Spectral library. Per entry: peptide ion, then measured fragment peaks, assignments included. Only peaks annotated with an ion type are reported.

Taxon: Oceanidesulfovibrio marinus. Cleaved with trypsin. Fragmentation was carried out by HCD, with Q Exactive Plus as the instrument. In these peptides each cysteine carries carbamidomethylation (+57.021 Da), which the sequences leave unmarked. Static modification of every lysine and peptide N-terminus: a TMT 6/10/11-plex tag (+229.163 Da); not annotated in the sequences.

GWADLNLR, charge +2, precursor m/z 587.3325
112.087	8 [R-NH3 immonium]
158.092	24 [y1-NH3+]
175.119	100 [y1+]
230.170	71 [whole tag]
271.176	13 [y2-NH3+]
287.191	13 [b1+]
288.202	7 [y2+]
445.275	5 [a2+]
473.270	10 [b2+]
515.329	90 [y4+]
544.306	11 [b3+]
578.320	20 [p-H2O++]
659.335	89 [b4+]
772.421	16 [b5+]
886.461	31 [b6+]
Assignment confidence: near certain

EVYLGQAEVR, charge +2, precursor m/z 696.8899
101.071	4 [Q immonium]
102.055	4 [E immonium]
112.087	5 [R-NH3 immonium]
136.075	4 [Y immonium]
158.092	10 [y1-NH3+]
175.119	66 [y1+]
186.087	8 [int. GQ]
201.087	5 [int. AE]
230.170	54 [whole tag]
257.160	15 [y2-NH3+]
274.187	100 [y2+]
331.217	20 [a1+]
359.212	53 [b1+]
430.285	10 [a2+]
458.280	30 [b2+]
474.265	4 [y4+]
593.349	4 [a3+]
621.344	26 [b3+]
659.347	17 [y6+]
687.888	11 [p-H2O++]
734.428	27 [b4+]
772.430	11 [y7+]
791.448	11 [b5+]
919.508	14 [b6+]
935.493	21 [y8+]
990.548	13 [b7+]
1034.565	24 [y9+]
1091.595	4 [a8+]
1119.588	34 [b8+]
1218.650	7 [b9+]
Assignment confidence: near certain

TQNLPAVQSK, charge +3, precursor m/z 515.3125
101.071	6 [Q immonium]
141.102	18 [int. PA-CO]
169.097	47 [int. PA]
171.113	4 [int. AV]
228.134	7 [int. NL]
230.170	37 [whole tag]
232.157	4 [y2++]
268.165	11 [int. PAV]
287.181	19 [y3-H2O++]
331.217	7 [b1+]
376.275	55 [y1+]
396.224	4 [int. NLPA]
429.766	12 [y6++]
459.276	22 [b2+]
463.307	85 [y2+]
545.324	9 [a3+]
573.318	100 [b3+]
591.366	67 [y3+]
658.410	19 [a4+]
686.403	70 [b4+]
690.434	21 [y4+]
761.472	9 [y5+]
826.497	5 [a6+]
854.493	39 [b6+]
858.525	19 [y6+]
953.558	5 [b7+]
Assignment confidence: near certain

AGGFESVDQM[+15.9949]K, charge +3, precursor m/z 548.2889
101.071	6 [Q immonium]
102.055	13 [E immonium]
120.081	21 [F immonium]
159.113	12 [int. SV-CO]
187.107	9 [int. SV]
215.103	8 [int. VD]
230.170	36 [whole tag]
244.092	15 [int. DQ]
262.159	4 [y2++]
302.134	6 [int. SVD]
317.675	5 [y3-NH3++]
376.275	100 [y1+]
383.701	6 [y4++]
415.250	25 [b3+]
459.312	25 [y2-CH4SO+]
523.310	39 [y2+]
534.323	9 [a4+]
562.318	36 [b4+]
587.370	14 [y3-CH4SO+]
634.345	9 [y3-NH3+]
651.367	12 [y3+]
663.366	7 [a5+]
691.360	48 [b5+]
702.398	26 [y4-CH4SO+]
748.384	5 [y4-H2O+]
749.373	5 [y4-NH3+]
750.397	8 [a6+]
760.382	42 [b6-H2O+]
766.397	20 [y4+]
778.393	57 [b6+]
849.468	7 [a7+]
877.466	8 [b7+]
992.490	12 [b8+]
Assignment confidence: near certain